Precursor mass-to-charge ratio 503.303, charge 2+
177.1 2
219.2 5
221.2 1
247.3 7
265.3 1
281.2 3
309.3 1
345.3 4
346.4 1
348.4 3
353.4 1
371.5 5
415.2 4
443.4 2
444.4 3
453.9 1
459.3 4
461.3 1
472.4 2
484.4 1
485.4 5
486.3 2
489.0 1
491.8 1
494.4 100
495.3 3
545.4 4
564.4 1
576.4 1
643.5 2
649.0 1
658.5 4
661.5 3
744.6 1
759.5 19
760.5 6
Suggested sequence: VFTLTVTPK [99%]
Mods: none | Molecular formula: C48H80N10O13 | Calculated mass: 1004.5906 Da | Intensity explained: 77% | Neutral mass: 1004.591 Da
Fragment matches: 219.2: a2; 247.3: b2; 345.3: y3; 348.4: b3; 444.4: y4; 494.4: p-H2O++; 545.4: y5; 643.5: b6-H2O; 658.5: y6; 661.5: b6; 759.5: y7; 760.5: y7 isotope

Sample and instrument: Organisms in this study: Bathymodiolus thermophilus and Bathymodiolus azoricus. Sample conditions: material: gill tissue. The digesting enzyme was trypsin. Fragment m/z values are accurate only to about 0.5.